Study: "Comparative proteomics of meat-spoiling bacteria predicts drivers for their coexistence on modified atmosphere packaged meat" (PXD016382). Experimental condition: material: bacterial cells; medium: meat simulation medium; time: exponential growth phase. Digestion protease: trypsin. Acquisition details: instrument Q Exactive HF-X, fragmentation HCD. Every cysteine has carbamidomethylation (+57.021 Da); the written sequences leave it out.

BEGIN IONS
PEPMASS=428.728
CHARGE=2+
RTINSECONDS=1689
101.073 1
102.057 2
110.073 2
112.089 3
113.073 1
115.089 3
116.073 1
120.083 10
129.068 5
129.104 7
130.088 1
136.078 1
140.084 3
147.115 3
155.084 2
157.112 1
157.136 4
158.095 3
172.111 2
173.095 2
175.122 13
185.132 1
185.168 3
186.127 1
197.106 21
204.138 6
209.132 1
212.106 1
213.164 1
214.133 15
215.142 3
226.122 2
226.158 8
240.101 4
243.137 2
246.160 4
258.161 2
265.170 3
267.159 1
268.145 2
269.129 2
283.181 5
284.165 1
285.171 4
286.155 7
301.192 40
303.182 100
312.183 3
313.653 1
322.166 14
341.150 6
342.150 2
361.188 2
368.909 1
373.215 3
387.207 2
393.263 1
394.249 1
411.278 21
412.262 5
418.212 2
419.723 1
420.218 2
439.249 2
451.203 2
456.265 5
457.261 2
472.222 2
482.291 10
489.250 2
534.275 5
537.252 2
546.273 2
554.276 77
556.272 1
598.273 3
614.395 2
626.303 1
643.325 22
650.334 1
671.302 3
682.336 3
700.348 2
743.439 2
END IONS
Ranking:
- GRPQDQR - 98%
PTMs: none
Chemical formula: C33H57N15O12
Bond coverage: 5 of 6
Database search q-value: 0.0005
Protein match: Large ribosomal subunit protein uL30 (rpmD, A0A1D2L5G8)
Protein positions: 15-21
Species: Brochothrix thermosphacta
Observed mass: 855.441 Da
Stretches of unproven order: G1-R2
Fragment assignments: 101.073 (immonium Q); 112.089 (immonium R-NH3); 157.112 (y1-H2O); 158.095 (y1-NH3); 175.122 (y1); 197.106 (b2-NH3); 214.133 (b2); 226.122 (PQ internal); 269.129 (b5-NH3++); 285.171 (y2-H2O); 286.155 (y2-NH3); 303.182 (y2); 313.653 (y5-NH3++); 322.166 (y5++); 341.150 (PQD internal); 418.212 (y3); 419.723 (p-H2O++); 420.218 (p-NH3++); 439.249 (b4); 537.252 (b5-NH3); 546.273 (y4); 554.276 (b5); 626.303 (y5-NH3); 643.325 (y5); 682.336 (b6)